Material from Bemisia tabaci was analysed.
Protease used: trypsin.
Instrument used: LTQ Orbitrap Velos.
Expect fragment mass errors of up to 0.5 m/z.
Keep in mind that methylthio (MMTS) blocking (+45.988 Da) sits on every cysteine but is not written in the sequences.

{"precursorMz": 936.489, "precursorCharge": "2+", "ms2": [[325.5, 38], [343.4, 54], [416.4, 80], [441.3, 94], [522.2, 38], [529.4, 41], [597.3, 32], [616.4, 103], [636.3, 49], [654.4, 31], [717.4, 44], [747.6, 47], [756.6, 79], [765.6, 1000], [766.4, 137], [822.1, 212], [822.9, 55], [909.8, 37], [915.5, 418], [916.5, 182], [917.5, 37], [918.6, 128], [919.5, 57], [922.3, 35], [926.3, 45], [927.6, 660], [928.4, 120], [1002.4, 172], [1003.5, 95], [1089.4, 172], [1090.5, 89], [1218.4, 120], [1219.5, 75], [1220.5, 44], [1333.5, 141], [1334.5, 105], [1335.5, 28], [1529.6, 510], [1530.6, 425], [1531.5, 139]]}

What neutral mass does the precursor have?
Mass (neutral) 1870.963 Da, computed as (m/z − 1.00728) × 2.

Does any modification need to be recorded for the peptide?
No modification to report.

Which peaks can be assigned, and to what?
529.4 (y4); 616.4 (y5); 717.4 (y6); 915.5 (y8); 1002.4 (y9); 1089.4 (y10); 1218.4 (y11); 1333.5 (y12); 1529.6 (y14); 765.6 (y14^2+); 822.1 (y15^2+); 654.4 (b6); 522.2 (b5-NH3); 636.3 (b6-H2O); 927.6 (precursor-H2O^2+); 916.5 (y8 iso1); 1003.5 (y9 iso1); 1090.5 (y10 iso1); 1219.5 (y11 iso1); 1334.5 (y12 iso1); 1530.6 (y14 iso1)

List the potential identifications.
QTIPVDESSPTTSIQIR (almost certain, 99%)

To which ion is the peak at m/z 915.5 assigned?
Identity of m/z 915.5: y8 - the last 8 residues (PTTSIQIR), charge 1+.

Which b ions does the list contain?
b6.